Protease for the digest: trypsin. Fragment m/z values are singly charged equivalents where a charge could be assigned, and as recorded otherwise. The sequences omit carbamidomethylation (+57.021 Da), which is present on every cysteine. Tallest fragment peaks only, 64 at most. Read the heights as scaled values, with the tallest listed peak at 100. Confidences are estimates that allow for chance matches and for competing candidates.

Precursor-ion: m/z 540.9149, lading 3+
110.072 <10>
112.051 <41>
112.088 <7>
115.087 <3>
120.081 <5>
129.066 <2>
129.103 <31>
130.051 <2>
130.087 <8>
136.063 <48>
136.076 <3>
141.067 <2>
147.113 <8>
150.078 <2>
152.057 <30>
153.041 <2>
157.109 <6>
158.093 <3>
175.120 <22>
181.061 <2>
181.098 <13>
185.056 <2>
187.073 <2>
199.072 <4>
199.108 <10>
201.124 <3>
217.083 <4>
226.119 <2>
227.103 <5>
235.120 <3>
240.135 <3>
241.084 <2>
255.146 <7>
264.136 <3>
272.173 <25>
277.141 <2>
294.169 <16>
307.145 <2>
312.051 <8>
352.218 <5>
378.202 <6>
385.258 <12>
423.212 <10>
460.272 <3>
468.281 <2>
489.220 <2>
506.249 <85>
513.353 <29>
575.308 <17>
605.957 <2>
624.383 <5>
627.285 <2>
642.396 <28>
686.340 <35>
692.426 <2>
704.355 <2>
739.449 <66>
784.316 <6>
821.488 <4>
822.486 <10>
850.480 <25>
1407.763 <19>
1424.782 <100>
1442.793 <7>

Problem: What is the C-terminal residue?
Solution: R, arginine.

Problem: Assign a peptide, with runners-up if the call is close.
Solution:
1. RHET[Phospho]PT[Phospho]PEKIPR | confident, 99%

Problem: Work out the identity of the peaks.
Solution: 506.249 (b4-H3PO4) | 739.449 (y6) | 513.353 (y4) | 642.396 (y5) | 272.173 (y2) | 175.120 (y1) | 294.169 (b2) | 385.258 (y3) | 822.486 (y7-H3PO4) | 199.108 (int. PE-CO) | 110.072 (imm(H)) | 423.212 (b3) | 255.146 (y2-NH3) | 112.088 (imm(R-NH3)) | 784.316 (b6-H3PO4) | 157.109 (y1-H2O) | 624.383 (y5-H2O) | 227.103 (int. PE) | 158.093 (y1-NH3) | 460.272 (y8-H3PO4^2+) | 468.281 (int. PEKI) | 277.141 (b2-NH3)

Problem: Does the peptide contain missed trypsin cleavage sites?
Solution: 2 missed, following R1 and K9.

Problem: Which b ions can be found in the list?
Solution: b2 and b3.

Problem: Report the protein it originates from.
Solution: Bromo domain-containing protein (A0A913YJV4), residues 197 to 208.

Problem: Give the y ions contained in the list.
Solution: y1, y2, y3, y4, y5 and y6.